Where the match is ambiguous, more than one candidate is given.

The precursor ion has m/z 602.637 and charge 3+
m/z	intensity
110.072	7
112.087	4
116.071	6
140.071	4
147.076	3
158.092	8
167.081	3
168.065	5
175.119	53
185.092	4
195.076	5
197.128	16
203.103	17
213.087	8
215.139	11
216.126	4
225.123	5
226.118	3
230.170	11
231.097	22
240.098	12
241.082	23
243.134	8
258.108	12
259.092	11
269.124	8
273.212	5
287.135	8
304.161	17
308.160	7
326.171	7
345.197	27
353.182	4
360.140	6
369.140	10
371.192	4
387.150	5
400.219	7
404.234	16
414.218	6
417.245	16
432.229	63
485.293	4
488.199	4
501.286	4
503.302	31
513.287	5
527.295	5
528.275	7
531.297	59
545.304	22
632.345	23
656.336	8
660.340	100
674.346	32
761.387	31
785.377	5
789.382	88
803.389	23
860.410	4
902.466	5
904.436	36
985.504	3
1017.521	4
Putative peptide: (tmt)-DSVEEITEEQLER
Match probability: 99%
Intensity explained: 92%; Protein match: NADPH-dependent aldehyde reductase 1 (KIW84_040221, A0A9D4X4R2); Measured neutral mass: 1804.889 Da; Order taken from the database: none
Identified fragments: 175.119 y1; 304.161 y2; 417.245 y3; 545.304 y4; 674.346 y5; 803.389 y6; 904.436 y7; 1017.521 y8; 345.197 b1; 432.229 b2; 531.297 b3; 660.340 b4; 789.382 b5; 902.466 b6; 158.092 y1-NH3; 287.135 y2-NH3; 400.219 y3-NH3; 527.295 y4-H2O; 528.275 y4-NH3; 656.336 y5-H2O; 785.377 y6-H2O; 414.218 b2-H2O; 513.287 b3-H2O; 985.504 b7-H2O; 404.234 a2; 503.302 a3; 632.345 a4; 761.387 a5; 197.128 internal IT-H2O; 203.103 internal TE-CO; 213.087 internal TE-H2O; 215.139 internal IT; 225.123 internal EI-H2O; 231.097 internal TE; 240.098 internal EQ-H2O; 241.082 internal EE-H2O; 243.134 internal EI; 258.108 internal EQ; 259.092 internal EE; 353.182 internal EQL-H2O; 360.140 internal TEE; 369.140 internal EEQ-H2O; 371.192 internal EQL; 387.150 internal EEQ; 488.199 internal TEEQ; 112.087 immonium R-NH3; 230.170 intact tag

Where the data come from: Sample species: Lathyrus oleraceus subsp. oleraceus. Sample details: material: seed protein isolate. Digestion enzyme: trypsin. Instrument used: Q Exactive. Fragmentation used: HCD.